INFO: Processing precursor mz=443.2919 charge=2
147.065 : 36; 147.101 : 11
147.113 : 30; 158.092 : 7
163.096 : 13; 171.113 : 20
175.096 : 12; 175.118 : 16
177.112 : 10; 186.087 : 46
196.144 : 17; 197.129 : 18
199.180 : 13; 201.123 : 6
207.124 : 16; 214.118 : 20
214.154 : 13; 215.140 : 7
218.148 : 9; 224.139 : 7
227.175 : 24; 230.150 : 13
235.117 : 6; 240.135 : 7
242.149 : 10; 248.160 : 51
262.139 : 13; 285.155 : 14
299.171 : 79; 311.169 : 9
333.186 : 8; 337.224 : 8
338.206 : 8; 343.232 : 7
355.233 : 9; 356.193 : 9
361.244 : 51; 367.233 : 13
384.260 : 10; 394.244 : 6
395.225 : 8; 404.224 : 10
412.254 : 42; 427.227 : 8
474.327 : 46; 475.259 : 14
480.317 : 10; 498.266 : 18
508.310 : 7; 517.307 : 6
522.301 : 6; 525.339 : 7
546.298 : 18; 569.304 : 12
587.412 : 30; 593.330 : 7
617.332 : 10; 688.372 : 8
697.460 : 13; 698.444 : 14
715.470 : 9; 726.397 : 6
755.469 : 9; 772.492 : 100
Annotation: y7 = 772.49, b3 = 299.17, y3 = 361.24, y2 = 248.16, int. GQ = 186.09, y4 = 474.33, b4 = 412.25, y1 = 147.11, y5 = 587.41, int. IL = 227.18, b2 = 171.11, int. LT-18 = 197.13, y6-17 = 698.44, int. QI-28 = 214.15, y2-18 = 230.15, int. IL-28 = 199.18, y6-18 = 697.46, int. QI = 242.15, a4 = 384.26, y6 = 715.47, int. QIL = 355.23, y7-17 = 755.47, b4-17 = 395.23, int. LT = 215.14, y3-18 = 343.23, b5-17 = 508.31, b5 = 525.34, int. GQ-28 = 158.09, b4-18 = 394.24
Leading candidate: IGQILLTK - high, 99%
Mods: none
Calculated mass: 884.5695 Da
Precursor mass error: -0.3 ppm
Explained intensity: 63%
Cleavages seen: 7 of 7
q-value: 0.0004
From protein: Nuclear receptor coactivator 6 (NCOA6, Q14686)
Position in protein: 1823-1830
Neutral mass: 884.569 Da

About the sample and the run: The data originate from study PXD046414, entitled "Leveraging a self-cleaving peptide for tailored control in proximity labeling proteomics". Origin (species): Homo sapiens. Conditions of this sample: material: cells; extract: streptavidin pull-down of biotinylated proteins. The digestion used trypsin. Spectrometer: Q Exactive HF. Peaks come from MaxQuant's processed lists, in which most multiply charged fragments are given as 1+.